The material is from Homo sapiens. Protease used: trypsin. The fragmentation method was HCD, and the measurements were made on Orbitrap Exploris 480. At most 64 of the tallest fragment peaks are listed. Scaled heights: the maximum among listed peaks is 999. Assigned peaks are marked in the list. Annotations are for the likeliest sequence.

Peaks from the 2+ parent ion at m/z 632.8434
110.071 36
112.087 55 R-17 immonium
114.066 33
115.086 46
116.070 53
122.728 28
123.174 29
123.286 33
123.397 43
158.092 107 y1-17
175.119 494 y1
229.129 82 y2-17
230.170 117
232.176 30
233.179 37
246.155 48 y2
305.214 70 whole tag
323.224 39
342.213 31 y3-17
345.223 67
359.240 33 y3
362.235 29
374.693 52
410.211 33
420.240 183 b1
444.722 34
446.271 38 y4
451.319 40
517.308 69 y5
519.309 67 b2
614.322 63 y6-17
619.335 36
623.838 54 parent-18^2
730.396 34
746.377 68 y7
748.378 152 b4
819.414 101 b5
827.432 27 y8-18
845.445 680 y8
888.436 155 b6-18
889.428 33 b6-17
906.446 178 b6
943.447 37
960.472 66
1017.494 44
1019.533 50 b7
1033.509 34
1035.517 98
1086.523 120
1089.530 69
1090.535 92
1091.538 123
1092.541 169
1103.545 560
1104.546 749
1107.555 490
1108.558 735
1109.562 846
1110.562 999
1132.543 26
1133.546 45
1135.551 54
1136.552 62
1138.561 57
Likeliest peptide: [TMTpro]-DVDNASLAR
Estimated probability: 0.99
Molecular formula: C46[13C]7H90N14[15N]2O19
Theoretical neutral mass: 1263.6744 Da
Source protein: Vimentin (VIM, P08670)
Species: Homo sapiens
Precursor neutral mass: 1263.672 Da
Order not shown by the fragments: D3-N4